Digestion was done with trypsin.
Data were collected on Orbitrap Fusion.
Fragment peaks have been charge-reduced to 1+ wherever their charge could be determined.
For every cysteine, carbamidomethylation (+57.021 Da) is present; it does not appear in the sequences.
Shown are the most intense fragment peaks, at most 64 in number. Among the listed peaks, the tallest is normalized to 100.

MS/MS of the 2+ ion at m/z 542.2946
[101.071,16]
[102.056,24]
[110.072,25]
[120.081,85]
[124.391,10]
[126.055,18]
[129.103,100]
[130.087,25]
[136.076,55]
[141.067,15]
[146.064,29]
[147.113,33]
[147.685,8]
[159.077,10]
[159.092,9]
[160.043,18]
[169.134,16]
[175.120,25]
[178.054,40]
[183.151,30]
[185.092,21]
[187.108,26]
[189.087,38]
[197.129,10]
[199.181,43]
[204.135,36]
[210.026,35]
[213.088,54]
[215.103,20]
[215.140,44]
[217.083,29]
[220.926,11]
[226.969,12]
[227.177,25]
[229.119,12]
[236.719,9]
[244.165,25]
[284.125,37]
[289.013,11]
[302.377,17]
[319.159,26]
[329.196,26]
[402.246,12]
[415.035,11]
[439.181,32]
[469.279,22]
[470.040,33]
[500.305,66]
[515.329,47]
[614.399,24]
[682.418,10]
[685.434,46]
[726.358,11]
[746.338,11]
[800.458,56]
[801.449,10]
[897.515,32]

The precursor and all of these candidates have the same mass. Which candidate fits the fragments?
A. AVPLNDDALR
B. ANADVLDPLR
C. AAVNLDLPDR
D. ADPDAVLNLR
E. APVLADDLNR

D
Matched b and y fragment ions: 1 for A, 1 for B, 2 for C, 8 for D and 2 for E.

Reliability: 0.99
Peak assignments:
ion	m/z
a2+	159.077
y1+	175.120
b3+	284.125
y3+	402.246
y4+	515.329
y5+	614.399
y6+	685.434
y7+	800.458
y8+	897.515